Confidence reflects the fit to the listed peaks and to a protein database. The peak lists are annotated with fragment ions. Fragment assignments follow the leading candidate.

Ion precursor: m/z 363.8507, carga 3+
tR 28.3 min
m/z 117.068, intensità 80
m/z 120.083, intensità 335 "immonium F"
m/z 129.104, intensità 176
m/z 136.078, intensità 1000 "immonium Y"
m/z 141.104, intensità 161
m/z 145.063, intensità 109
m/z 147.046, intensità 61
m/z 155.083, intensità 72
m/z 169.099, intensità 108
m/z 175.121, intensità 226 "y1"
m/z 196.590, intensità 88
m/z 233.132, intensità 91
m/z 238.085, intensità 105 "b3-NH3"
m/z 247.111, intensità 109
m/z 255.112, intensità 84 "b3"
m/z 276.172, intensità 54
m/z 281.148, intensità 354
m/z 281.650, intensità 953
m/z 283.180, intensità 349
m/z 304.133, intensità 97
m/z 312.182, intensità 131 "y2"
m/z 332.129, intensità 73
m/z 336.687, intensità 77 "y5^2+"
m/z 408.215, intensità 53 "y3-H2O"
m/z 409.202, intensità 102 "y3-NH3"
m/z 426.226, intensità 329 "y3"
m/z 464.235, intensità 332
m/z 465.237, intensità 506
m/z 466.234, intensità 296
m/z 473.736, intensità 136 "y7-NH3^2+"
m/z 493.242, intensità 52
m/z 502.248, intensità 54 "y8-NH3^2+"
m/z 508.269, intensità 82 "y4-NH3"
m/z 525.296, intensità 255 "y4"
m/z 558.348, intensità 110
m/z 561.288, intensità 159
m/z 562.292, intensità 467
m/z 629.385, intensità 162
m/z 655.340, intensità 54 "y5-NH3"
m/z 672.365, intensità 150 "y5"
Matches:
1) S(-18.01)GQYFVNHR: moderate
Neutral mass: 1088.530 Da

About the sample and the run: Sample conditions: material: bacterial cells; medium: meat simulation medium; time: exponential growth phase. Cleavage enzyme: trypsin. Mass spectrometer: Q Exactive HF-X. Fragmentation method: HCD.